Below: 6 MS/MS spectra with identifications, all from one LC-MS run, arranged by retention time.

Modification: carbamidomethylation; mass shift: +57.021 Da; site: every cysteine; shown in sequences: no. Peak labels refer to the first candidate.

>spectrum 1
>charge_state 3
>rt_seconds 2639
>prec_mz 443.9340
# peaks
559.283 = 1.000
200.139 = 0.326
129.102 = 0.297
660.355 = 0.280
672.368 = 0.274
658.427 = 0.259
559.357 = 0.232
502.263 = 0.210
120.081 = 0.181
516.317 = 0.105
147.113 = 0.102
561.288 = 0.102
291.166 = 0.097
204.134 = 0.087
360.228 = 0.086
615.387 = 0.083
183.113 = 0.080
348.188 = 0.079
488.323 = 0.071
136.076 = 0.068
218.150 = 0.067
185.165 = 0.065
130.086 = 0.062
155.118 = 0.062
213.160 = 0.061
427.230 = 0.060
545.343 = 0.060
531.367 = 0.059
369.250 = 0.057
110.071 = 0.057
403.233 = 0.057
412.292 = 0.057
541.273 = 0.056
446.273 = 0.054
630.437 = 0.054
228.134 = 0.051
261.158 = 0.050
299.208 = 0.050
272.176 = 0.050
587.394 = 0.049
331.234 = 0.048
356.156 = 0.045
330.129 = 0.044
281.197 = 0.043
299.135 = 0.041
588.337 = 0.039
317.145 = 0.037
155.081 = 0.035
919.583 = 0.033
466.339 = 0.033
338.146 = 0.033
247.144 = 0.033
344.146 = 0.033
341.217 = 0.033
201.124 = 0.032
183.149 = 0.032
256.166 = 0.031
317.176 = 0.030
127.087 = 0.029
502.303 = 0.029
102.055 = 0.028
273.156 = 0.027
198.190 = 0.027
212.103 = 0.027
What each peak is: 147.113 = y1 +K, 204.134 = y2 +G, 291.166 = y3 +S, 348.188 = y4 +G, 502.263 = y6 +GP, 559.283 = y7 +G, 672.368 = y8 +L, 200.139 = b2 +AK, 299.208 = b3 +V, 412.292 = b4 +I, 559.357 = b5 +F, 658.427 = b6 +V, 129.102 = y1-H2O, 130.086 = y1-NH3, 273.156 = y3-H2O, 427.230 = y5-H2O, 541.273 = y7-H2O, 183.113 = b2-NH3, 281.197 = b3-H2O, 531.367 = a5, 630.437 = a6, 127.087 = GP-CO internal, 155.081 = GP internal, 185.165 = VI-CO internal, 212.103 = GGP internal, 213.160 = VI internal, 228.134 = LGG internal, 247.144 = FV internal, 261.158 = IF internal, 299.135 = GPGS internal, 360.228 = VIF internal, 488.323 = KVIF internal, 120.081 = imm(F)
Top hit: AKVIFVLGGPGSGK, 99%
Elemental formula: C62H104N16O16 | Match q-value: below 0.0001

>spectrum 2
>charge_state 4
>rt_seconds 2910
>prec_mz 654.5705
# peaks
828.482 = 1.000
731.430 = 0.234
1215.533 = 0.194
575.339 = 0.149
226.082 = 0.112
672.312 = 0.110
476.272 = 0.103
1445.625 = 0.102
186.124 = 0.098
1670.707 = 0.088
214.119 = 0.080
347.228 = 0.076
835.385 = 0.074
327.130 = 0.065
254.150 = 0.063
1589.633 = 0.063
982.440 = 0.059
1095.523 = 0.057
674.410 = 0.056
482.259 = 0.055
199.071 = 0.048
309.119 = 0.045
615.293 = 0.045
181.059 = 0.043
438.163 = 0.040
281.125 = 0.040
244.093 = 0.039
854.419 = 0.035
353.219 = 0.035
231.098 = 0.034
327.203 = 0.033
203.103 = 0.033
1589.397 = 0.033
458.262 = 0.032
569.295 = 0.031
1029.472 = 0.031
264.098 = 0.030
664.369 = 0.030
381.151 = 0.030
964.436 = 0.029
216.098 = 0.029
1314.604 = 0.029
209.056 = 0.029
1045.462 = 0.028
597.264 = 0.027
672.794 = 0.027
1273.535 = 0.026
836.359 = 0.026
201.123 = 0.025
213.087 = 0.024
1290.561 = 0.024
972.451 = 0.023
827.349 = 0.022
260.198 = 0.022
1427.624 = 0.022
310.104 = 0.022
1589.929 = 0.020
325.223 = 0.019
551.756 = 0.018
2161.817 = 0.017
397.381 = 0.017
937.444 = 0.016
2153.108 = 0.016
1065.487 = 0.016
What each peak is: 260.198 = y2 +LK, 347.228 = y3 +S, 476.272 = y4 +E, 575.339 = y5 +V, 674.410 = y6 +V, 731.430 = y7 +G, 828.482 = y8 +P, 244.093 = b2 +EN, 1445.625 = b12, 458.262 = y4-H2O, 226.082 = b2-H2O, 327.130 = b3-H2O, 1290.561 = b11-H2O, 1427.624 = b12-H2O, 1670.707 = b14-H2O, 216.098 = a2, 186.124 = NV-CO internal, 201.123 = SL internal, 203.103 = TE-CO internal, 213.087 = TE-H2O internal, 214.119 = NV internal, 231.098 = TE internal, 254.150 = VPG internal, 353.219 = VPGV internal, 381.151 = HEN internal, 482.259 = PGVVE internal, 569.295 = PGVVES internal
Top hit: ENTEGEYSRLEHENVPGVVESLK, 90%
Elemental formula: C111H175N31O42 | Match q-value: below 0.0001 | Protein match: Isocitrate dehydrogenase [NAD] subunit, mitochondrial (G4V5Y0) | Organism: Schistosoma mansoni

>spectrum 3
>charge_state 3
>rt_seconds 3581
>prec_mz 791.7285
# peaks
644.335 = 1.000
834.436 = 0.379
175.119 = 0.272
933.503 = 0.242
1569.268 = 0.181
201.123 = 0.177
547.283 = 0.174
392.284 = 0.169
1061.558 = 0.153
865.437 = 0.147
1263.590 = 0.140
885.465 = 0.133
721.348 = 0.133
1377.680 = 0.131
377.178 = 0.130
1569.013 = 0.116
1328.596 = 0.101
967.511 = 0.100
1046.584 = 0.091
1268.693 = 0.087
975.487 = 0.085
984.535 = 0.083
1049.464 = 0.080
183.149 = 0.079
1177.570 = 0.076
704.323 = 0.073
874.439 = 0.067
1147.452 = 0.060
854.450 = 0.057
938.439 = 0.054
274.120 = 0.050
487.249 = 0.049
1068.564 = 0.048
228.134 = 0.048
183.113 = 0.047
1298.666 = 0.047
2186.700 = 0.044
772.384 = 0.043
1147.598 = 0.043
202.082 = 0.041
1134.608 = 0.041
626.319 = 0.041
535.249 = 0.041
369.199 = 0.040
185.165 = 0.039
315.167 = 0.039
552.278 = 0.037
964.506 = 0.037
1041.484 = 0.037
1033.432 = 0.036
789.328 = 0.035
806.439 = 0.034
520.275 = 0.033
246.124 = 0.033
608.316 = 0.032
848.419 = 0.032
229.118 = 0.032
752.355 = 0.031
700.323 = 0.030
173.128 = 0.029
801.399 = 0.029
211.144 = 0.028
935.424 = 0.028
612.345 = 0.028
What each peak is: 175.119 = y1 +R, 377.178 = y3 +SD, 547.283 = y5 +GI, 644.335 = y6 +P, 938.439 = y8 +M[Oxidation]F, 520.275 = b4, 721.348 = b6 +SN, 834.436 = b7 +I, 933.503 = b8 +V, 1046.584 = b9 +L, 626.319 = y6-H2O, 874.439 = y8-CH4SO, 975.487 = y9-CH4SO, 1263.590 = y13-CH4SO, 704.323 = b6-NH3, 806.439 = a7, 173.128 = LS-CO internal, 183.113 = LS-H2O internal, 201.123 = LS internal, 202.082 = SN internal, 228.134 = NI internal, 229.118 = DL internal, 315.167 = SNI internal
Top hit: KDLYSNIVLSGGSTM[Oxidation]FPGISDR, 90%
Elemental formula: C103H165N27O35S | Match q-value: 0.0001

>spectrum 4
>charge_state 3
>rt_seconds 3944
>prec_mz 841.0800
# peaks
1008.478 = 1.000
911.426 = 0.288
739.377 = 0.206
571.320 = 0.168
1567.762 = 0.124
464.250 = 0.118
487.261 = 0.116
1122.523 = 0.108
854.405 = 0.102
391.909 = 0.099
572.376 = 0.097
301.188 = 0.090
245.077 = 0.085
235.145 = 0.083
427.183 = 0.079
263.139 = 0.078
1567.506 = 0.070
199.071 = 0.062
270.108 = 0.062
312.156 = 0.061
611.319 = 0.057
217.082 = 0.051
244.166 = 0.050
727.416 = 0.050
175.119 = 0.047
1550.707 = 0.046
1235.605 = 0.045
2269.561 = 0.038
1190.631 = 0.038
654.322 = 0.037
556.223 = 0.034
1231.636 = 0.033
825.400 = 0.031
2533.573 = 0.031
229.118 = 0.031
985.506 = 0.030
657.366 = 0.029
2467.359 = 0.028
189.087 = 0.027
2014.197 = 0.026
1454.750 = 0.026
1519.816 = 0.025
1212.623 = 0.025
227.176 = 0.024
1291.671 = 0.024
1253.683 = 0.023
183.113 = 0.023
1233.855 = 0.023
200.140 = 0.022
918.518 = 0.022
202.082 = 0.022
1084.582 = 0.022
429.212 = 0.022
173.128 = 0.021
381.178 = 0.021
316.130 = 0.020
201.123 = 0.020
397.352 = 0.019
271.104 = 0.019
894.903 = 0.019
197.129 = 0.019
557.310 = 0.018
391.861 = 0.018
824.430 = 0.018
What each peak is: 244.166 = y2 +PK, 301.188 = y3 +G, 464.250 = y4 +Y, 611.319 = y5 +F, 739.377 = y7 +GA, 854.405 = y8 +D, 911.426 = y9 +G, 1008.478 = y10 +P, 1122.523 = y11 +N, 1235.605 = y12 +L, 217.082 = b2 +ES, 199.071 = b2-H2O, 312.156 = b3-H2O, 427.183 = b4-H2O, 556.223 = b5-H2O, 825.400 = b8-H2O, 189.087 = a2, 173.128 = SL-CO internal, 183.113 = SL-H2O internal, 201.123 = SL internal, 229.118 = LD internal, 245.077 = DE internal, 270.108 = PGD internal, 316.130 = WE internal, 429.212 = WEL internal, 557.310 = LKWE internal
Top hit: ESLDEVGLKWELNPGDGAFYGPK, 99%
Elemental formula: C115H169N27O37 | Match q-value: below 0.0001 | Protein match: threonine--tRNA ligase (A0A5K4F761) | Organism: Schistosoma mansoni

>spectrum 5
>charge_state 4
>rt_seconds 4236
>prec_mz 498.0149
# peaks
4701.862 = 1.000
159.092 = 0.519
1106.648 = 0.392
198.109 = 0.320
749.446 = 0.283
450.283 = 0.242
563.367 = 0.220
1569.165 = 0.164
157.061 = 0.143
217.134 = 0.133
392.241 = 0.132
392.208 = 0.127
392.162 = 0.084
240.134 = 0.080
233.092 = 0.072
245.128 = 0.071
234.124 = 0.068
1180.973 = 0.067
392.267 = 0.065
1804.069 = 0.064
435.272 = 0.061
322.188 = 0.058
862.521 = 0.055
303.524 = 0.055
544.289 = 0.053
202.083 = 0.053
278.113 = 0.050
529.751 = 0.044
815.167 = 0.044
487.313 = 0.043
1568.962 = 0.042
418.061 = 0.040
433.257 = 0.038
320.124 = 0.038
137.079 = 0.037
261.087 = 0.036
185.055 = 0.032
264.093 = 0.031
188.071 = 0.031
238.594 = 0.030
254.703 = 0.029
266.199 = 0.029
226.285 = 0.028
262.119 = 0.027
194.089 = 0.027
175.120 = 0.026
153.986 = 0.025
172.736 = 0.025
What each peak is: 450.283 = y3 +FRK, 563.367 = y4 +L, 749.446 = y5 +W, 1106.648 = y8 +PFL, 202.083 = b2 +SN, 433.257 = y3-NH3, 217.134 = y3-NH3 2+, 185.055 = b2-NH3, 544.289 = PFLW internal, 159.092 = imm(W)
Top hit: SNYNFEKPFLWLFRK, 90%
Elemental formula: C98H137N23O22 | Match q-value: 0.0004 | Protein match: GTP-binding nuclear protein (G4V793) | Organism: Schistosoma mansoni

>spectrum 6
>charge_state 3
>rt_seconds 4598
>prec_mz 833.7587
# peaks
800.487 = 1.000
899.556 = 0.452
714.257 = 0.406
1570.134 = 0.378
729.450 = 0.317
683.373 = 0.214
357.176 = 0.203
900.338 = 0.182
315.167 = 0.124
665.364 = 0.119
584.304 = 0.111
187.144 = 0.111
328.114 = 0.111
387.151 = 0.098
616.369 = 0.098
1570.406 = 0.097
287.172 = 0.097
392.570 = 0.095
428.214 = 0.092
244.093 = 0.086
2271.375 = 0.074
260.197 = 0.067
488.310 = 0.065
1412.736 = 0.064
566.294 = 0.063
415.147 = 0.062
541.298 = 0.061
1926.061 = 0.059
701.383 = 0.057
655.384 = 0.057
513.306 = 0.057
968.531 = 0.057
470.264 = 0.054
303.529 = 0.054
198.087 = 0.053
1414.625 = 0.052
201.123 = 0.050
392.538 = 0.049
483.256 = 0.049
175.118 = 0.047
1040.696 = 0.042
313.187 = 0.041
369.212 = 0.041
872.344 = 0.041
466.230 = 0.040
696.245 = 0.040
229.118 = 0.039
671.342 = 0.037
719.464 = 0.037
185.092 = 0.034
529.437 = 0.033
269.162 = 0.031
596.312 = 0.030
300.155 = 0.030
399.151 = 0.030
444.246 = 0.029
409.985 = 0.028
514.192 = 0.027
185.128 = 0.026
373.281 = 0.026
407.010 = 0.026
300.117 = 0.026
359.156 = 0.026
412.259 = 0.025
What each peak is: 260.197 = y2 +IK, 373.281 = y3 +L, 187.144 = y3 2+, 488.310 = y4 +D, 616.369 = y5 +Q, 729.450 = y6 +L, 800.487 = y7 +A, 899.556 = y8 +V, 1412.736 = y12, 315.167 = b4, 701.383 = b8, 1414.625 = b15, 198.087 = b3-H2O, 584.304 = b7-H2O, 683.373 = b8-H2O, 287.172 = a4, 185.092 = PS internal, 185.128 = AL internal, 201.123 = VT internal, 229.118 = DL internal, 244.093 = QD internal, 300.117 = PSD internal, 313.187 = ALQ internal, 328.114 = PDD internal, 357.176 = LQD internal, 387.151 = PSDS internal, 415.147 = DSPD internal, 428.214 = ALQD internal, 470.264 = LQDL internal, 514.192 = PDDW internal
Top hit: GTGVVTSVPSDSPDDWVALQDLIK, 90%
Elemental formula: C110H175N27O39 | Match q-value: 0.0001

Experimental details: Species sampled: Schistosoma mansoni. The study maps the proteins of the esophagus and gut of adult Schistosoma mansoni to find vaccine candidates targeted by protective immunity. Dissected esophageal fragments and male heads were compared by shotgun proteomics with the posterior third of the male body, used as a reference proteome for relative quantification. Experimental condition: material: esophageal fragment; time: adult, 45 days after mouse infection. The peptides come from proteins digested with trypsin.